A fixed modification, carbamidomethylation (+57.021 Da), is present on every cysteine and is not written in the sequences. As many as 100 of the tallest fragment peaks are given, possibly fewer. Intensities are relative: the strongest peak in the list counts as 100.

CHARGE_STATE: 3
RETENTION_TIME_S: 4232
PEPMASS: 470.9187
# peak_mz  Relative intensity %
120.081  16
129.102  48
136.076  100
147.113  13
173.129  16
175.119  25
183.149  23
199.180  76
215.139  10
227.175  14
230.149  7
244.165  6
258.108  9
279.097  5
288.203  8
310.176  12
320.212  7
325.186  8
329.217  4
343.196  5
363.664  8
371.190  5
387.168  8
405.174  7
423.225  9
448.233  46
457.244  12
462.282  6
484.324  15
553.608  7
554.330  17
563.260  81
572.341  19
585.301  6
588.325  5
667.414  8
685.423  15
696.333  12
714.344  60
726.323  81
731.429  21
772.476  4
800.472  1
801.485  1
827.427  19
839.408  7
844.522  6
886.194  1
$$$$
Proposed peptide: TKLGATLYDCIR (prob. 0.99)
Chemical formula: C61H103N17O19S; Theoretical neutral mass: 1409.7337 Da; Intensity explained: 49%; Protein's organism: Caenorhabditis elegans; Neutral mass: 1409.734 Da
Interpreted peaks:
m/z 136.076: immonium Y
m/z 175.119: y(1)
m/z 215.139: TL internal
m/z 230.149: b(2)
m/z 279.097: YD internal
m/z 288.203: y(2)
m/z 343.196: LGAT internal
m/z 363.664: y(5) 2+
m/z 448.233: y(3)
m/z 554.330: b(6)-H2O
m/z 563.260: y(4)
m/z 572.341: b(6)
m/z 667.414: b(7)-H2O
m/z 685.423: b(7)
m/z 726.323: y(5)
m/z 839.408: y(6)

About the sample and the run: The sample was sourced from Caenorhabditis elegans. The study asks whether mild iron depletion, through frataxin silencing or the iron chelator bipyridine, protects C. elegans against hypoxia-, age- and proteotoxicity-induced neuromuscular decline, possibly by counteracting ferroptosis. Proteomics of worm lysates was used to examine the mechanism. Sample conditions: material: whole worms; extract: tryptic digest of worm lysate. The proteins underwent trypsin digestion. Measurements were performed with Q Exactive as the instrument.